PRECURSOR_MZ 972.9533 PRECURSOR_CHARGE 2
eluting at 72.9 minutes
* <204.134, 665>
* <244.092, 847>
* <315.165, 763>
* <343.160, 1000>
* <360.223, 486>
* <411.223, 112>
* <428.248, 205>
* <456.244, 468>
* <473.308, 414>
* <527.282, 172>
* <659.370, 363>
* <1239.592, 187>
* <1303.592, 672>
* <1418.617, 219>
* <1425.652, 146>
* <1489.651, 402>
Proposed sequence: AGDVIADGPNM[Oxidation]DNGELGVGK (prob. 0.90)
Monoisotopic mass: 1943.8895 Da; Error: +1.3 ppm; Protein: DNA-directed RNA polymerase subunit beta (rpoB, B9L7J6); Protein positions: 788-807; Stretches of unproven order: A1-D3, G8-N13, G14-E15, G17-V18, G19-K20
Peaks accounted for:
y2 204.134
b3 244.092
a4 315.165
b4 343.160
y4 360.223
a5 428.248
b5 456.244
y5 473.308
b6 527.282
y7 659.370
y13-CH4SO 1239.592
y13 1303.592
y14 1418.617
y15-CH4SO 1425.652
y15 1489.651

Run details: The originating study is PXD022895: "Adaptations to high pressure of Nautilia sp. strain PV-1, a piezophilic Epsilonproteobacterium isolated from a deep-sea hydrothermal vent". The sample was sourced from Nautilia sp. PV-1. The sample: strain: PV-1; material: cells; genome: NZ_CP026530. For digestion, trypsin was used. Run on Q Exactive HF.